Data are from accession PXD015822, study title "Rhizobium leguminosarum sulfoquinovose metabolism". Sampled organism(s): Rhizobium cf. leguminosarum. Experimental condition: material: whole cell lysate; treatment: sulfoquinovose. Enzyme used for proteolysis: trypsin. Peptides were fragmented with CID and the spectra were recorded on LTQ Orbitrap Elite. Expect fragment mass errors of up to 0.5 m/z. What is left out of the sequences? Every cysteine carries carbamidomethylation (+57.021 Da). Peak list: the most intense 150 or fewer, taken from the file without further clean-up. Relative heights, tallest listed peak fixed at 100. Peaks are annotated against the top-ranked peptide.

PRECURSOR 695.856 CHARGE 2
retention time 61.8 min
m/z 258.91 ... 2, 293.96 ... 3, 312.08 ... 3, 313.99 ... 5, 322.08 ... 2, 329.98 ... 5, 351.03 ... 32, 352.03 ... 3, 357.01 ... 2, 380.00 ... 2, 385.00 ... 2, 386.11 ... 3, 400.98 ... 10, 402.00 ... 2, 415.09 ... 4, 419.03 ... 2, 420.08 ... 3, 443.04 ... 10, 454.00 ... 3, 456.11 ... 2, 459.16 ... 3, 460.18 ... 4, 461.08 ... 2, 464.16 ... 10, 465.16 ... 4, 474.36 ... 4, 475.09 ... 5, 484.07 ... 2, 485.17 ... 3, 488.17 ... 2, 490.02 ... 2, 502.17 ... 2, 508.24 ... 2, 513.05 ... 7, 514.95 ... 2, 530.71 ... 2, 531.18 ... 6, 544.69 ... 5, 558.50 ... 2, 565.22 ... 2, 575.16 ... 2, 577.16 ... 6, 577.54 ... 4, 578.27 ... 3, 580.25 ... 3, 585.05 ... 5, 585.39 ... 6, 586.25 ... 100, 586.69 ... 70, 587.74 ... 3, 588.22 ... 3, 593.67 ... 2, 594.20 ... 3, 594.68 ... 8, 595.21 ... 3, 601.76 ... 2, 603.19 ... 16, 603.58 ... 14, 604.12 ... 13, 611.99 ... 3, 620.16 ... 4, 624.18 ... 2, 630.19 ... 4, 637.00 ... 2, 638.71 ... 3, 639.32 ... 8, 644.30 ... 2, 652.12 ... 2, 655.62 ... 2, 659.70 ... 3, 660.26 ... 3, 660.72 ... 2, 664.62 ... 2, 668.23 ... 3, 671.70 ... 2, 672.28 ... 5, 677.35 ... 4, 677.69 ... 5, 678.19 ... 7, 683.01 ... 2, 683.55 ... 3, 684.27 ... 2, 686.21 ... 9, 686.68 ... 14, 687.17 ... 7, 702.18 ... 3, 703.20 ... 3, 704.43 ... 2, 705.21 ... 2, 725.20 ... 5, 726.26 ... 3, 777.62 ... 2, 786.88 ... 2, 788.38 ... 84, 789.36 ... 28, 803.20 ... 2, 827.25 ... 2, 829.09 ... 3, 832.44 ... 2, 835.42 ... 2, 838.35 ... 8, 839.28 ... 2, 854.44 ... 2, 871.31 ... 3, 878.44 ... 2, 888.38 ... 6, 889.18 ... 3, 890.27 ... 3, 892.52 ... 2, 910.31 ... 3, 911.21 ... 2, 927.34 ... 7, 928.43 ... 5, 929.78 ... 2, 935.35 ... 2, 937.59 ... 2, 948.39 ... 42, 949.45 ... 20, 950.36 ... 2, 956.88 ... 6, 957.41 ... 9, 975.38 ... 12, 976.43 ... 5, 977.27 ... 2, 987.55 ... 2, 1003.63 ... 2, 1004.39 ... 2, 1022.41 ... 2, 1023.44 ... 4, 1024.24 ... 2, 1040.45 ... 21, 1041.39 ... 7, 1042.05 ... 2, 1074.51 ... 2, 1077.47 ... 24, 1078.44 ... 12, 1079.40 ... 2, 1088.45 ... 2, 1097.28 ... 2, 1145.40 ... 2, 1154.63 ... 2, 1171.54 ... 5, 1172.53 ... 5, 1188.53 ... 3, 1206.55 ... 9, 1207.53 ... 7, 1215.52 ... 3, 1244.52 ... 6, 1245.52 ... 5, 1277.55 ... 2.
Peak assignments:
y7	788.38
y8	948.39
y3	351.03
y7 13C	789.36
y9	1077.47
b9	1040.45
y8 13C	949.45
b5	603.19
y10++	603.58
p-H2O++	686.68
y9 13C	1078.44
y4	464.16
b4	443.04
y10	1206.55
y11++	639.32
y10-H2O++	594.68
b9 13C	1041.39
b8	927.34
y10 13C	1207.53
b11	1244.52
b8 13C	928.43
b11 13C	1245.52
y4 13C	465.16
b9-NH3	1023.44
y3 13C	352.03
b8-NH3	910.31
y10-H2O	1188.53
a5	575.16
b9-H2O	1022.41
Proposed peptide: LAEECPNLIGFK
Match confidence: 99%
Molecular formula: C62H99N15O19S
Theoretical neutral mass: 1389.6962 Da
Explained intensity: 42%
Order not fixed by the main ion series: P6-L8, G10-F11